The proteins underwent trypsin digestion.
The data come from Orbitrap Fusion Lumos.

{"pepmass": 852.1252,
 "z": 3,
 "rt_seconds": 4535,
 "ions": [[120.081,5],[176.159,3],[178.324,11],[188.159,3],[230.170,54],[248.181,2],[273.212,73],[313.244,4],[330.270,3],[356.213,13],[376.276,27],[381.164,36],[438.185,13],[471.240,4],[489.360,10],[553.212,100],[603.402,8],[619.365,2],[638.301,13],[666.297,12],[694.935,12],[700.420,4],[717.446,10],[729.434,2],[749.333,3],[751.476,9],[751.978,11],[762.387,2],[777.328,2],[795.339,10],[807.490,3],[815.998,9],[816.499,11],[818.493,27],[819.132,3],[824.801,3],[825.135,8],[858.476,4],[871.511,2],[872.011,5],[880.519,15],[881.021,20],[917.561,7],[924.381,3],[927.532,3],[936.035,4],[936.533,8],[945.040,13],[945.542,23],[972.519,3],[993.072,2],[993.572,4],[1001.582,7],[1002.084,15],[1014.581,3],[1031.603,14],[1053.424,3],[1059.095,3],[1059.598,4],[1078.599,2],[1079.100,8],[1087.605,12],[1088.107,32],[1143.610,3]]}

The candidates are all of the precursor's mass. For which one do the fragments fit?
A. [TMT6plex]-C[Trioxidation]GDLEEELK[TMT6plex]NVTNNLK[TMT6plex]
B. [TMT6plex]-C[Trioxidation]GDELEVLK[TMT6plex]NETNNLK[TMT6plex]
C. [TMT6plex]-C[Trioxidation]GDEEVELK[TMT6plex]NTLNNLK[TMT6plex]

A, sequence [TMT6plex]-C[Trioxidation]GDLEEELK[TMT6plex]NVTNNLK[TMT6plex]. Matched b and y ions stand at 23 for A, 15 for B and 10 for C.

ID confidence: probable, 90%
Annotated peaks:
| m/z | ion |
|---|---|
| 553.212 | b3 |
| 230.170 | cleaved tag |
| 381.164 | b1 |
| 376.276 | y1 |
| 818.493 | y5 |
| 945.542 | y12++ 13C |
| 881.021 | y11++ 13C |
| 1002.084 | y13++ 13C |
| 880.519 | y11++ |
| 1031.603 | y7 |
| 945.040 | y12++ |
| 638.301 | a4 |
| 438.185 | b2 |
| 1087.605 | y15++ |
| 694.935 | y8++ |
| 666.297 | b4 |
| 751.978 | y9++ 13C |
| 816.499 | y10++ 13C |
| 795.339 | b5 |
| 489.360 | y2 |
| 717.446 | y4 |
| 751.476 | y9++ |
| 815.998 | y10++ |
| 1079.100 | y15-NH3++ |
| 936.533 | y12-NH3++ |
| 603.402 | y3 |
| 917.561 | y6 |
| 1001.582 | y13++ |
| 872.011 | y11-NH3++ |
| 1059.598 | y14++ 13C |
| 936.035 | y12-H2O++ |
| 993.572 | y13-NH3++ 13C |
| 700.420 | y4-NH3 |
| 1053.424 | b7 |
| 1059.095 | y14++ |
| 807.490 | y10-NH3++ |
| 924.381 | b6 |
| 1014.581 | y7-NH3 |
| 993.072 | y13-NH3++ |
| 777.328 | b5-H2O |
| 871.511 | y11-H2O++ |
| 729.434 | internal EELK[TMT6plex] |
| 1078.599 | y15-H2O++ |
| 762.387 | b9++ |